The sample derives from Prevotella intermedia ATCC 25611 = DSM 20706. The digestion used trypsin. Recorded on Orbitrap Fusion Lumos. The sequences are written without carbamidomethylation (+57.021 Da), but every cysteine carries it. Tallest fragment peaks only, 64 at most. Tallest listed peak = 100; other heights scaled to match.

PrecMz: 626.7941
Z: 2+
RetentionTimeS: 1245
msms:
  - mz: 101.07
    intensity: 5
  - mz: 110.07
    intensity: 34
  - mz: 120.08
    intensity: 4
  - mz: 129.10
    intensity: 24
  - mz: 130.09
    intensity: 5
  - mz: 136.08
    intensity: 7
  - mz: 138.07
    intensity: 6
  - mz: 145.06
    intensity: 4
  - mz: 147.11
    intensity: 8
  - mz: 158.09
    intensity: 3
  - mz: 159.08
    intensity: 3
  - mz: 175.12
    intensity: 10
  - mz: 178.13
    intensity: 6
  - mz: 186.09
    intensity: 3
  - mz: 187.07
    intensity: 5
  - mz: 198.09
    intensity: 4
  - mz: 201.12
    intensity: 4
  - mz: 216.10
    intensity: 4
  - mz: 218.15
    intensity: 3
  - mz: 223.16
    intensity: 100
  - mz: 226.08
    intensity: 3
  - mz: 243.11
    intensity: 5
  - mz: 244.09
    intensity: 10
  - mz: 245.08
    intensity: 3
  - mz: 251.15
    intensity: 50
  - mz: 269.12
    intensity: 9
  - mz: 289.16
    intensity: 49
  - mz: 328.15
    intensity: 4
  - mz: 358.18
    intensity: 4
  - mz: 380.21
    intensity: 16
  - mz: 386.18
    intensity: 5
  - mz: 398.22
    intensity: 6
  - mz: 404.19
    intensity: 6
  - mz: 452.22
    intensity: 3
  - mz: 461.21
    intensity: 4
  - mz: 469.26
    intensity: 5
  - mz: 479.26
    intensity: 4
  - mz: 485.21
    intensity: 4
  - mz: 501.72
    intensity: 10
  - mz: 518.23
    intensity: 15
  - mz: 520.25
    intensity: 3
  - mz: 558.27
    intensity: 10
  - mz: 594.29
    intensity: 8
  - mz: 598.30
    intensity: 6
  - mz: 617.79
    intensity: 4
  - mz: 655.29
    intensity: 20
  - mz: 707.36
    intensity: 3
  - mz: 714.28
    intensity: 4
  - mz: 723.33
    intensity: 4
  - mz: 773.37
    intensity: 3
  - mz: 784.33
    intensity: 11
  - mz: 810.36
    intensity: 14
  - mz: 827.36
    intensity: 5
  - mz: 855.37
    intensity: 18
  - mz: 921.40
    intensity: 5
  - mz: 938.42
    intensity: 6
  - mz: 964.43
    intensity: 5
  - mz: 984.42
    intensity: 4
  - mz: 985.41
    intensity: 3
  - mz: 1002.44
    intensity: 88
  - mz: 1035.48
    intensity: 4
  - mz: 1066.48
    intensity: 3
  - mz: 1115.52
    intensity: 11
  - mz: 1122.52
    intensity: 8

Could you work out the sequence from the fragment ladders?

Neutral precursor mass: 1251.574 Da, from m/z 626.7941 at charge 2+.

We read the y series from the C-terminus, starting from water plus a proton (19.018):
y1 175.12: +156.10 = R
y(n) 289.16: +114.04 = a mass that would fit N, or G + G
y(n) 404.19: +115.03 = a mass that would fit D
y(n) 461.21: +57.02 = G
y(n) 518.23: +57.02 = G
y(n) 655.29: +137.06 = H
y(n) 784.33: +129.04 = E
y(n) 855.37: +71.04 = A
y(n) 1002.44: +147.07 = F
y(n) 1115.52: +113.08 = L/I
What remains between the final y ion and the whole peptide (MH+)? 137.06 = H

Reading the b ions from the N-terminus, with a proton (1.007) as the start:
b2 251.15: +250.14 = a gap that may be H + L/I (this step gives no order)
b3 398.22: +147.07 = F
b4 469.26: +71.04 = A
b5 598.30: +129.04 = E
b(n) 964.43: +366.13 = a gap of unknown composition
MH+ minus water minus the last b ion: 270.14 = a gap that may be N + R (this step gives no order)

These steps get as far as HLFAEHGG[115.03 Da][114.04 Da]R, leaving the gaps open. Leu and Ile weigh the same, so both are written L.

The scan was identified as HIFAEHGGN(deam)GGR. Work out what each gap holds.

115.03 = N(deam) (calculated 115.027)
114.04 = GG (calculated 114.043)
Peptide mass: 1251.574 Da (calculated).

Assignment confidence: 99%
Assignments: 175.12 is y1, 289.16 is y3, 404.19 is y4, 461.21 is y5, 518.23 is y6, 655.29 is y7, 328.15 is y7(2+), 784.33 is y8, 855.37 is y9, 1002.44 is y10, 501.72 is y10(2+), 1115.52 is y11, 558.27 is y11(2+), 251.15 is b2, 398.22 is b3, 469.26 is b4, 598.30 is b5, 964.43 is b9, 158.09 is y1-NH3, 386.18 is y4-H2O, 984.42 is y10-H2O, 985.41 is y10-NH3, 380.21 is b3-H2O, 223.16 is a2, 617.79 is prec-H2O(2+), 485.21 is int FAEH, 110.07 is imm H, 120.08 is imm F